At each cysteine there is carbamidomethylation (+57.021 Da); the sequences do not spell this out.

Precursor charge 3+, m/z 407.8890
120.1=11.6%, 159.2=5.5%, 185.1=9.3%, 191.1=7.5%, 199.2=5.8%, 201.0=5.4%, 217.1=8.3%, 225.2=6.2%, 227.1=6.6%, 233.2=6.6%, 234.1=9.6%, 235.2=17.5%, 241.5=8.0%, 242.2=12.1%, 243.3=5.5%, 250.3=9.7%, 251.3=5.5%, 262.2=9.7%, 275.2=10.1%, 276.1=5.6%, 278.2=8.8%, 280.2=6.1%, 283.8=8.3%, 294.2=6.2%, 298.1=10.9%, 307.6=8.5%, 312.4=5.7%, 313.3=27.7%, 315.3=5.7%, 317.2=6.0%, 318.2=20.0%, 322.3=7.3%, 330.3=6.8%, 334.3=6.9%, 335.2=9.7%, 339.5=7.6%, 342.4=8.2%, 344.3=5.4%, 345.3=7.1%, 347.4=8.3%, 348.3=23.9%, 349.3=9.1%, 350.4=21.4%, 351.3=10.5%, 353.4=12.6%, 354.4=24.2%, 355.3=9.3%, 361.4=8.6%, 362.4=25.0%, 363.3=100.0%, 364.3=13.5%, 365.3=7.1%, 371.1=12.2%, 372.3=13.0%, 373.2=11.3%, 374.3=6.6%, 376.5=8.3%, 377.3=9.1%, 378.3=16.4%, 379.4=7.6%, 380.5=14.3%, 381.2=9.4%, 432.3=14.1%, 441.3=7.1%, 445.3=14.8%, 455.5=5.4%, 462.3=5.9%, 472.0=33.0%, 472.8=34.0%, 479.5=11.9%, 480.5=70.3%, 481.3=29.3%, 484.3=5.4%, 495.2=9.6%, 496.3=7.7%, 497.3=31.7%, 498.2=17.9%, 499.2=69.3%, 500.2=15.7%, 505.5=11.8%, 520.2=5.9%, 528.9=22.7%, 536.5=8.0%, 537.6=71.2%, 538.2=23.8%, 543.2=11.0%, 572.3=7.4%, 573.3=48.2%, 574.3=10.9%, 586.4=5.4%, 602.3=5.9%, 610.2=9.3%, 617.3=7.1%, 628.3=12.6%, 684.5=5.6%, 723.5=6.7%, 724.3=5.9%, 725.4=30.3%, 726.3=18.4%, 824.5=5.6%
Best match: FNK(+8)VPEWQR(+10)
Confidence: very strong
Theoretical neutral mass: 1220.6421 Da; Precursor error: +2.5 ppm; Bonds covered: 8 of 8; From protein: DnaJ homolog subfamily C member 13 (DNAJC13, O75165); Position in protein: 694-702; Organism: Homo sapiens; Measured neutral mass: 1220.645 Da; Order not shown by the fragments: none
Peak annotations: 120.1: F immonium | 159.2: W immonium | 185.1: y1 | 234.1: a2 | 262.2: b2 | 313.3: y2 | 362.4: b6++ | 363.3: y5++ | 455.5: b7++ | 480.5: y7++ | 497.3: b4 | 499.2: y3 | 500.2: y3 isotope | 537.6: y8++ | 628.3: y4 | 723.5: b6 | 725.4: y5 | 726.3: y5 isotope | 824.5: y6

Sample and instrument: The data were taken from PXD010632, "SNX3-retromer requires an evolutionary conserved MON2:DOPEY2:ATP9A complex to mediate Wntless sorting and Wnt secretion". Species sampled: Homo sapiens. Sample details: strain: RPE-1; material: cell lysate; extract: GFP nanotrap immunoprecipitation; silac channels: GFP (light), GFP-SNX3 (medium), GFP-SNX12 (heavy). Digestion was done with trypsin. The measurements used LTQ Orbitrap Velos as the mass spectrometer and CID for fragmentation. MS2 resolution: low (0.5 m/z tolerance).